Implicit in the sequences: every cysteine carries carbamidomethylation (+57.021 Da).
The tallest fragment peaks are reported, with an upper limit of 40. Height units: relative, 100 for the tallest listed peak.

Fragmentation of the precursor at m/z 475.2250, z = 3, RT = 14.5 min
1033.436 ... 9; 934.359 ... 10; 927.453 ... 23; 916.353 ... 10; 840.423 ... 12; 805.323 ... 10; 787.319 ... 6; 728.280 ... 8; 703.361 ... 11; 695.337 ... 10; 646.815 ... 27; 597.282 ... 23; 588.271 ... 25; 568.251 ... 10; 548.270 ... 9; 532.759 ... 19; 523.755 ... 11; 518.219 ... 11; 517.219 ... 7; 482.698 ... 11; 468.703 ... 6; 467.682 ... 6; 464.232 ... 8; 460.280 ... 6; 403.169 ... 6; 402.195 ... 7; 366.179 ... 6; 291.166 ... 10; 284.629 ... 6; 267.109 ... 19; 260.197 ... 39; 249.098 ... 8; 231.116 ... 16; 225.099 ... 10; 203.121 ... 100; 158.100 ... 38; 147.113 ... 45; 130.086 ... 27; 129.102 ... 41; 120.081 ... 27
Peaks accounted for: 147.113 [y1 +K], 260.197 [y2 +I], 460.280 [y4 +AE], 703.361 [y6 +DQ], 840.423 [y7 +H], 927.453 [y8 +S], 464.232 [y8^2], 532.759 [y9^2 +H], 597.282 [y10^2 +E], 646.815 [y11^2 +V], 231.116 [b2 +MV], 482.698 [b8^2], 518.219 [b9^2 +A], 129.102 [y1-H2O], 130.086 [y1-NH3], 523.755 [y9-H2O^2], 588.271 [y10-H2O^2], 203.121 [a2], 225.099 [internal HS], 249.098 [internal EH-H2O], 267.109 [internal EH], 366.179 [internal VEH]
Best match: MVEHSHDQAEIK
Confidence: 0.99
Mods: none; Precursor mass error: -2.1 ppm; Matched intensity: 72%; Cleavages seen: 10 of 11; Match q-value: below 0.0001; Protein: B30.2/SPRY domain-containing protein (si:ch211-14a17.10, A0A8P4GA14); Location: 681-692; Species: Dicentrarchus labrax; Order not fixed by the main ion series: D7-Q8

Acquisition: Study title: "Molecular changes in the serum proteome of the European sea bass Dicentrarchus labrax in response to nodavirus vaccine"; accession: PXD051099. Taxon: Dicentrarchus labrax. The sample: material: blood serum. Protein digestion was performed with trypsin. The peptides were measured on Orbitrap Exploris 480.